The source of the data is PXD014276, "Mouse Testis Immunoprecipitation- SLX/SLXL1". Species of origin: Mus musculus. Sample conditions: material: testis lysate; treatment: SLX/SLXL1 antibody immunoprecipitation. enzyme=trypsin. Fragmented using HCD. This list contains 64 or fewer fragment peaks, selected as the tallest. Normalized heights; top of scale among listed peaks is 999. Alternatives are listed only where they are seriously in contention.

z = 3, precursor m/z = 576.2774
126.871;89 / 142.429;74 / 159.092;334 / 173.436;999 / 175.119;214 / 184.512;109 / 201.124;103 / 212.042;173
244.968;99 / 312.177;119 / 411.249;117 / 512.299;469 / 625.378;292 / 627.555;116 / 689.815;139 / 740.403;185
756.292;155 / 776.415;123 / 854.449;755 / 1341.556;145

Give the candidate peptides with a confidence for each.
QEWDNTVNDLTVHR
Conf.: 0.99

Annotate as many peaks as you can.
- y7, 854.449
- y4, 512.299
- Imm-W, 159.092
- y5, 625.378
- y1, 175.119
- y6, 740.403
- b6-H2O, 756.292
- y2, 312.177
- y3, 411.249
- internal-TV, 201.124

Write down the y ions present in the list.
y1, y2, y3, y4, y5, y6 and y7.

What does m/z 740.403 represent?
mz=740.403; ion=y6; description=the last 6 residues (DLTVHR), charge 1+

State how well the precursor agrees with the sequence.
Calculated m/z 576.2763 implies an error of +1.9 ppm.